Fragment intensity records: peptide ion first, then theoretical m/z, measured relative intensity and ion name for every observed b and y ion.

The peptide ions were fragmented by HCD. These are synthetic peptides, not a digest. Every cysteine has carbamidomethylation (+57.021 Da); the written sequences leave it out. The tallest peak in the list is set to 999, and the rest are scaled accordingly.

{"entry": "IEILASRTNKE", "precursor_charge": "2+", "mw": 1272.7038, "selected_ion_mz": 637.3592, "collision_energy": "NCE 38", "Mz": [148.060,243.134,276.155,356.218,403.212,459.754,491.246,516.296,580.817,647.347,734.379,805.416,884.520,918.500,998.563,1031.584,1160.627], "intensity": [30,999,40,150,10,50,10,30,10,30,160,430,60,430,20,270,90], "ann": ["y1","b2","y2","b3","y7(2+)","y8(2+)","y4","y9(2+)","y10(2+)","y5","y6","y7","b8","y8","b9","y9","y10"]}

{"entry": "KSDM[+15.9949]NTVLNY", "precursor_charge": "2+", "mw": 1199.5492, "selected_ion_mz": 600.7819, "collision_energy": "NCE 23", "Mz": [182.081,296.124,347.147,396.681,409.208,453.223,508.277,510.245,693.287,792.356,905.440,1019.483], "intensity": [340,619,90,170,190,110,20,100,140,999,999,350], "ann": ["y1","y2","b6(2+)","b7(2+)","y3","b8(2+)","y4","b9(2+)","b6","b7","b8","b9"]}

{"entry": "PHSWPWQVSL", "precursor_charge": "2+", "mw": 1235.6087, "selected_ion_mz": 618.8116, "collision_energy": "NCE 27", "Mz": [132.102,219.134,235.119,318.202,396.185,460.214,508.230,509.748,553.264,605.283,729.393,791.362,919.421,1018.489], "intensity": [250,649,130,120,180,999,220,270,190,80,150,150,829,579], "ann": ["y1","y2","b2","y3","b6(2+)","b7(2+)","b4","b8(2+)","b9(2+)","b5","y6","b6","b7","b8"]}

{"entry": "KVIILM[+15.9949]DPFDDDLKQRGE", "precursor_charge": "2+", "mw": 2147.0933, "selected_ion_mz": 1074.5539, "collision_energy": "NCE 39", "Mz": [148.060,228.171,341.255,361.183,454.339,489.242,567.423,617.337,660.315,730.421,845.448,960.474,1010.506,1075.501,1222.570,1319.623,1434.650], "intensity": [60,180,519,130,260,170,60,150,130,849,509,460,40,130,50,999,50], "ann": ["y1","b2","b3","y3","b4","y4","b5","y5","y11(2+)","y6","y7","y8","y17(2+)","y9","y10","y11","y12"]}

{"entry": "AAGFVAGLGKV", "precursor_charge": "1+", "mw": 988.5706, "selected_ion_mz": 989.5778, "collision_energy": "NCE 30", "Mz": [200.103,246.181,303.203,347.171,416.287,446.240,473.308,517.277,544.345,574.298,643.414,687.382,744.404,847.504,872.499], "intensity": [130,230,330,500,260,549,979,210,999,599,170,330,120,190,150], "ann": ["b3","y2","y3","b4","y4","b5","y5","b6","y6","b7","y7","b8","b9","y9","b10"]}

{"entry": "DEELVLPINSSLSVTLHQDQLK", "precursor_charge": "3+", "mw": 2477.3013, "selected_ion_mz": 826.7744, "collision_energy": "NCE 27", "Mz": [147.113,245.077,374.119,487.203,586.272,699.356,768.400,785.415,881.484,890.484,947.026,982.532,996.560,1053.102,1081.600,1117.623,1168.632,1281.716,1368.748], "intensity": [10,130,290,250,180,50,40,70,60,999,679,70,300,60,10,30,50,30,10], "ann": ["y1","b2","b3","b4","b5","b6","y6","y14(2+)","y7","y16(2+)","y17(2+)","y8","y18(2+)","y19(2+)","y9","y20(2+)","y10","y11","y12"]}

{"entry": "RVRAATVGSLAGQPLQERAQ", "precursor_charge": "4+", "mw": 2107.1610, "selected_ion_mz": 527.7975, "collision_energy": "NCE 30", "Mz": [147.076,361.552,374.215,380.560,421.230,449.764,455.597,503.257,506.307,541.825,570.336,631.026,631.316,634.365,654.705,739.434,744.400,841.453], "intensity": [30,40,40,30,420,190,20,130,609,639,410,20,490,999,10,30,120,490], "ann": ["y1","b11(3+)","y3","b12(3+)","y7(2+)","b9(2+)","b14(3+)","y4","b10(2+)","b11(2+)","b12(2+)","b18(3+)","y5","b13(2+)","b19(3+)","b15(2+)","y6","y7"]}

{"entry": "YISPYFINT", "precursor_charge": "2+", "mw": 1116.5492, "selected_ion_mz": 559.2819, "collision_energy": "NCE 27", "Mz": [120.066,234.108,277.155,364.187,494.261,624.303,754.377,771.371,841.409,884.455], "intensity": [689,999,989,450,120,170,210,909,250,290], "ann": ["y1","y2","b2","b3","y4","b5","y6","b6","y7","b7"]}